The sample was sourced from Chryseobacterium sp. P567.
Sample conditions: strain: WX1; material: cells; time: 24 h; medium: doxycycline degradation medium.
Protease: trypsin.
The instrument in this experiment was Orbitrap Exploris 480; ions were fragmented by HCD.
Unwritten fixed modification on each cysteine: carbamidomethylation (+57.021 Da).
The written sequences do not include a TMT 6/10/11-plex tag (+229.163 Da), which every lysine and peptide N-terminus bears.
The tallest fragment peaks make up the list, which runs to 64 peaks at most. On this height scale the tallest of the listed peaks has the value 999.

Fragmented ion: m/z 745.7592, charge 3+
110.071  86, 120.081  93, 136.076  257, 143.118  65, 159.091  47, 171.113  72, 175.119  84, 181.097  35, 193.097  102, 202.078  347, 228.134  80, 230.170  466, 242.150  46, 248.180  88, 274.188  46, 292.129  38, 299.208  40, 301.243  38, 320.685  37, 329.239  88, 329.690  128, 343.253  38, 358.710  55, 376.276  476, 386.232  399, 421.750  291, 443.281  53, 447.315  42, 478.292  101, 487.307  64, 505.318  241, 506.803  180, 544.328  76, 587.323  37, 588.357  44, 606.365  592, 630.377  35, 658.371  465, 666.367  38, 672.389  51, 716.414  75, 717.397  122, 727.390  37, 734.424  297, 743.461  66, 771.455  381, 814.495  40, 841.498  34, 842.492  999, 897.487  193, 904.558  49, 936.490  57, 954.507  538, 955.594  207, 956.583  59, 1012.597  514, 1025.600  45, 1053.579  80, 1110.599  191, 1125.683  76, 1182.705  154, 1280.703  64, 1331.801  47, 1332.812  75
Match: VNTNLAIGLGVGYQTEK (confidence 0.99)
PTMs: only the fixed ones
Theoretical neutral mass: 2234.2676 Da
Matched intensity: 71%
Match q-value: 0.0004
Source protein: Porin family protein (EU348_02495, A0A411DI92)
Position in protein: 58-74
Precursor neutral mass: 2234.256 Da
Peak identities: [(136.076, "Imm-Y"), (143.118, "internal-IG-CO"), (171.113, "internal-IG"), (228.134, "internal-NL"), (230.170, "whole tag"), (242.150, "internal-AIG"), (292.129, "internal-YQ"), (301.243, "a1"), (329.239, "b1"), (358.710, "y4-H2O++"), (376.276, "y1"), (443.281, "b2"), (487.307, "y2-H2O"), (505.318, "y2"), (544.328, "b3"), (588.357, "y3-H2O"), (606.365, "y3"), (630.377, "a4"), (658.371, "b4"), (716.414, "y4-H2O"), (717.397, "y4-NH3"), (734.424, "y4"), (743.461, "a5"), (771.455, "b5"), (814.495, "a6"), (842.492, "b6"), (897.487, "y5"), (936.490, "y6-H2O"), (954.507, "y6"), (1012.597, "b8"), (1053.579, "y7"), (1110.599, "y8"), (1125.683, "b9"), (1182.705, "b10"), (1280.703, "y10")]